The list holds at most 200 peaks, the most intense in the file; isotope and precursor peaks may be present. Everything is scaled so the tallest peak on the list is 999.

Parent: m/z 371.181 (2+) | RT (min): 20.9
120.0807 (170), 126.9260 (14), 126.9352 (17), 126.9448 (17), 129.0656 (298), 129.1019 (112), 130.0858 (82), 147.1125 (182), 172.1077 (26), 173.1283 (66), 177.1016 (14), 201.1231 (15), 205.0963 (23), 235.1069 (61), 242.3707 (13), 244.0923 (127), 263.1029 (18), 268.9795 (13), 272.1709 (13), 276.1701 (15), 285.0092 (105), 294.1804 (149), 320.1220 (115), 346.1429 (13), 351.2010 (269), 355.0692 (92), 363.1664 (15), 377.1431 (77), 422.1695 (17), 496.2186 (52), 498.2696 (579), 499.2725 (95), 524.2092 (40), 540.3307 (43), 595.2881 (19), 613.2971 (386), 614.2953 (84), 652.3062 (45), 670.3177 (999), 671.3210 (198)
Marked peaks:
120.08,immonium F
129.07,b2
129.10,y1-H2O
130.09,y1-NH3
147.11,y1
177.10,internal FG-CO
205.10,internal FG
235.11,internal DF-CO
244.09,b3
263.10,internal DF
276.17,y2-H2O
294.18,y2
320.12,internal GDF
351.20,y3
377.14,internal GDFG
498.27,y4
499.27,y4 13C
595.29,y5-H2O
613.30,y5
614.30,y5 13C
652.31,y6-H2O
670.32,y6
671.32,y6 13C
Ranked matches:
1. AGDFGFK, secure, 99%
Molecular formula: C35H48N8O10 | Bond coverage: 6 of 6 | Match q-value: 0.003 | Neutral mass: 740.347 Da

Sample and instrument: The protein sample was treated with trypsin for digestion. Fragmentation used: HCD.